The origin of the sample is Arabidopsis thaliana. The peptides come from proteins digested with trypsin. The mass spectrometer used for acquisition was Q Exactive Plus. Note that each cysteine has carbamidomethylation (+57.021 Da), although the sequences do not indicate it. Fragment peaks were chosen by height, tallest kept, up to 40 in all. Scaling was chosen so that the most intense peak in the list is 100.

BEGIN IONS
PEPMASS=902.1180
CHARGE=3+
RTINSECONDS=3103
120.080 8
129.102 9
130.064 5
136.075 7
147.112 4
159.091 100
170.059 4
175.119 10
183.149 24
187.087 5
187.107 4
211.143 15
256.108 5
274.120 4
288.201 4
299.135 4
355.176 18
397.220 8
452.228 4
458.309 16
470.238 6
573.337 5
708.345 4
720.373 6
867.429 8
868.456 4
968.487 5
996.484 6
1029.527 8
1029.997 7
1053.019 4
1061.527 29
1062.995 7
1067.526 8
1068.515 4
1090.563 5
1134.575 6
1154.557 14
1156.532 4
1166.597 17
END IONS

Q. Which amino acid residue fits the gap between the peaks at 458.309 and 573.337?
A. Subtraction gives 115.028, which matches the residue mass of aspartate (D) (115.027).

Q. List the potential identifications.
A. VSWPLPSNVNKDNVSAEFM[Oxidation]DGILR, near certain

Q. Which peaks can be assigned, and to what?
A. [(120.080, "imm F"), (159.091, "imm W"), (175.119, "y1"), (183.149, "int(PL-CO)"), (187.107, "b2"), (211.143, "int(PL)"), (256.108, "int(SW-H2O)"), (274.120, "int(SW)"), (288.201, "y2"), (299.135, "int(PSN)"), (355.176, "b3-H2O"), (452.228, "b4-H2O"), (458.309, "y4"), (470.238, "b4"), (573.337, "y5"), (720.373, "y6"), (867.429, "y7"), (996.484, "y8"), (1053.019, "y19-NH3 2+"), (1061.527, "y19 2+"), (1067.526, "y9"), (1154.557, "y10"), (1166.597, "y21 2+")]

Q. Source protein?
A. 26-kD peroxisomal membrane protein (A7VJH1), residues 257 to 280 (shared; other genes: 4).